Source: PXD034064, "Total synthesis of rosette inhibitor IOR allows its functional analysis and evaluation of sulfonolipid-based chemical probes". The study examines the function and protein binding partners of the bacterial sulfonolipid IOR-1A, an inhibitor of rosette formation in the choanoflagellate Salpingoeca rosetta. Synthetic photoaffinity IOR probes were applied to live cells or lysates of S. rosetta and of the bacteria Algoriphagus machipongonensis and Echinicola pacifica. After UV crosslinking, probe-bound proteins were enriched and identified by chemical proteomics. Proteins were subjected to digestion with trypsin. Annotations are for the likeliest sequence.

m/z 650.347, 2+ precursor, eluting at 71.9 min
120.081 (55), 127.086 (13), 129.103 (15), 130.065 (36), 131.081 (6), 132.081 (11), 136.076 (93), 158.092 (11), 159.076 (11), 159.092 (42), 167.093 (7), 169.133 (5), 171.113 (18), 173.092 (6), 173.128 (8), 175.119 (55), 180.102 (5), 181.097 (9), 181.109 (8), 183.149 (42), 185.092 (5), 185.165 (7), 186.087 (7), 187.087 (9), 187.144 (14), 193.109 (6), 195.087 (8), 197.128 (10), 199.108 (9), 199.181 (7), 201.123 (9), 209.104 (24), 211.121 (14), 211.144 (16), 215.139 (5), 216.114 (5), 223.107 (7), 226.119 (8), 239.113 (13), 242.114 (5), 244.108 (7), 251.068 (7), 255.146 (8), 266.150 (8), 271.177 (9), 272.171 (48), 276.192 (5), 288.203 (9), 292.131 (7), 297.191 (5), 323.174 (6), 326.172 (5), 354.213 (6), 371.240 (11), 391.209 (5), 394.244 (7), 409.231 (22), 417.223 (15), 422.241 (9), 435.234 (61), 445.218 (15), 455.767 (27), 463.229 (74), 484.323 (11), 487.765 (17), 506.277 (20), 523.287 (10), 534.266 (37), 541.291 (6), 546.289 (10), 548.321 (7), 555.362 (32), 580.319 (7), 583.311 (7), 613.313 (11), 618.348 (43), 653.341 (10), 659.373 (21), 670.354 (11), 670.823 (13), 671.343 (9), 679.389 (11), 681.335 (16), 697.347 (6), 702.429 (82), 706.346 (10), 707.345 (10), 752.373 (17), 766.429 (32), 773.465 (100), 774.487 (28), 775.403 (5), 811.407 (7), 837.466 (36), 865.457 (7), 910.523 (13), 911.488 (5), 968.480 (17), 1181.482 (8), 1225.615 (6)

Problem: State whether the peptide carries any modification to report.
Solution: Yes: cyclisation to pyroglutamate on the N-terminus and oxidation on M9.

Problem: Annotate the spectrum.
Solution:
175.119	y1 +R
288.203	y2 +L
435.234	y3 +M[Oxidation]
548.321	y4 +L
766.429	y6 +FA
837.466	y7 +A
487.765	y8 2+ +H
326.172	b3 +[Gln->pyro-Glu]-QLT
463.229	b4 +H
534.266	b5 +A
681.335	b6 +F
752.373	b7 +A
865.457	b8 +L
158.092	y1-NH3
271.177	y2-NH3
371.240	y3-CH4SO
484.323	y4-CH4SO
555.362	y5-CH4SO
702.429	y6-CH4SO
773.465	y7-CH4SO
910.523	y8-CH4SO
455.767	y8-CH4SO 2+
445.218	b4-H2O
197.128	a2
653.341	a6
618.348	precursor-CH4SO 2+
120.081	Imm-F

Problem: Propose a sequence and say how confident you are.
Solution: [Gln->pyro-Glu]-QLTHAFALM[Oxidation]LR, probability 99%

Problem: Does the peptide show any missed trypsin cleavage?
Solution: It has none.

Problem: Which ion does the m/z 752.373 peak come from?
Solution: The peak at m/z 752.373 is assigned to b7, which represents the first 7 residues (QLTHAFA), charge 1+.

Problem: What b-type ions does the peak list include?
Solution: b3, b4, b5, b6, b7 and b8.

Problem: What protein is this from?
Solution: RRM domain-containing protein (PTSG_00905, F2TXU0, Salpingoeca rosetta), residues 333 to 343.